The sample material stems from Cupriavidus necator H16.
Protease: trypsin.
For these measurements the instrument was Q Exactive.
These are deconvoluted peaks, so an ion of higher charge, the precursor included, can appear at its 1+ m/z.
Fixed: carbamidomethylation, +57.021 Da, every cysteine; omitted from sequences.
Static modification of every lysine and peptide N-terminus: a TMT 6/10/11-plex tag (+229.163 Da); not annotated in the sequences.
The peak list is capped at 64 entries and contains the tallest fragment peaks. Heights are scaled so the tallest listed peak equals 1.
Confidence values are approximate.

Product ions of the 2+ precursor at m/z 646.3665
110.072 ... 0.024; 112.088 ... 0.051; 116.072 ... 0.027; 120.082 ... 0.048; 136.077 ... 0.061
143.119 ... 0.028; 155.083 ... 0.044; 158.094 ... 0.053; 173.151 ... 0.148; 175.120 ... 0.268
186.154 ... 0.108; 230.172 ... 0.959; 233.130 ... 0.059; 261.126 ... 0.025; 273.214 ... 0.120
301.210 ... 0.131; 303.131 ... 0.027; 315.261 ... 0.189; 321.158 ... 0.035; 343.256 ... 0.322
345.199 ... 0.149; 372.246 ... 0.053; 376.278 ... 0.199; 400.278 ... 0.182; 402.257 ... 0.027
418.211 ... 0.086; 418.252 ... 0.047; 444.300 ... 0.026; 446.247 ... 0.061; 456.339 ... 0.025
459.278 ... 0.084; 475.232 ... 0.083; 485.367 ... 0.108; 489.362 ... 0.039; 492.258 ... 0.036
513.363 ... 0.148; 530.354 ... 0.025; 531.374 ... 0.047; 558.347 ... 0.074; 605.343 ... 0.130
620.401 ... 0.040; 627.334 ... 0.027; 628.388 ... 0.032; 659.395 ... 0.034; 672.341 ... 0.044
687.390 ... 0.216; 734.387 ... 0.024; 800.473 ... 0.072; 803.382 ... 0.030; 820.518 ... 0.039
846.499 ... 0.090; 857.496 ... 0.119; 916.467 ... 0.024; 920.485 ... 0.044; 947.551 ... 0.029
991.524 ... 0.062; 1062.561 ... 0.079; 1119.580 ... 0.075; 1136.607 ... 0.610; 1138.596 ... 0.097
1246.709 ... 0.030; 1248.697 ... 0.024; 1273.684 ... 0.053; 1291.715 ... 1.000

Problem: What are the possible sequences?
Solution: AASVELGPYR (near certain)

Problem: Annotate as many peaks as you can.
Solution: {"112.088": "Imm-R-NH3", "136.077": "Imm-Y", "158.094": "y1-NH3", "175.120": "y1", "230.172": "cleaved tag", "273.214": "a1", "301.210": "b1", "321.158": "y2-NH3", "372.246": "b2", "418.211": "y3-NH3", "459.278": "b3", "475.232": "y4-NH3", "492.258": "y4", "530.354": "a4", "558.347": "b4", "605.343": "y5", "659.395": "a5", "687.390": "b5", "734.387": "y6", "800.473": "b6", "857.496": "b7", "920.485": "y8", "991.524": "y9"}

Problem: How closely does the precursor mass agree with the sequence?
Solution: The expected m/z is 646.3640, making the error +3.8 ppm.